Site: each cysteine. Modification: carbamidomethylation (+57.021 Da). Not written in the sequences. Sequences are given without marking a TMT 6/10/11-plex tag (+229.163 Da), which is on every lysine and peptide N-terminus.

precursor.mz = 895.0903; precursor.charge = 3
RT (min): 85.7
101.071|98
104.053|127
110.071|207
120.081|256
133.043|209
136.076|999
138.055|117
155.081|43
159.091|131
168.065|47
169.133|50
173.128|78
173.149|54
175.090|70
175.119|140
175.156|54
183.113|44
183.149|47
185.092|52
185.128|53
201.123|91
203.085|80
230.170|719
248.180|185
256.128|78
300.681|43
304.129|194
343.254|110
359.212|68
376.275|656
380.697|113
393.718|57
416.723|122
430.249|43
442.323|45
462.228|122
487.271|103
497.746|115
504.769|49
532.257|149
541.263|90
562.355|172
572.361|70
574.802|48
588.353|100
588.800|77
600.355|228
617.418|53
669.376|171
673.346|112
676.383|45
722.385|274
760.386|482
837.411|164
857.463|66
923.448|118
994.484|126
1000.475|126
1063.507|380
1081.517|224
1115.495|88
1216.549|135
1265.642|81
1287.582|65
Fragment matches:
M immonium	104.053
C(cam) immonium	133.043
Y immonium	136.076
W immonium	159.091
int SI-CO	173.128
int AM-CO	175.090
int SI-H2O	183.113
int IA	185.128
int SI	201.123
int AM	203.085
intact tag	230.170
b(1)	359.212
y(1)	376.275
b(2)	430.249
b(3)	487.271
y(2)	562.355
a(4)	572.361
b(4)	600.355
y(3)	722.385
b(5)	760.386
y(4)	837.411
b(6)	923.448
b(7)	994.484
y(5)	1000.475
b(8)-H2O	1063.507
b(8)	1081.517
y(6)	1115.495
y(7)	1216.549
b(10)	1265.642
y(8)	1287.582
Leading candidate: EAGLCYASIAMATDYDCWK
Chance of being right: 0.99
Lower-ranked matches: n/a
Molecular formula: C112[13C]8H181N25[15N]2O36S3
Monoisotopic mass: 2682.2534 Da
Error: -1.6 ppm
Matched intensity: 65%
Bond coverage: 17 of 18
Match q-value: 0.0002
Source protein: S-methyl-5'-thioadenosine phosphorylase (MTAP, A0A669DRS7)
Residues: 229-247
Species: Oreochromis niloticus
Observed mass: 2682.249 Da

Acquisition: Sample: Oreochromis niloticus niloticus. Protease used: trypsin. The spectra come from Q Exactive, and fragmentation was by HCD.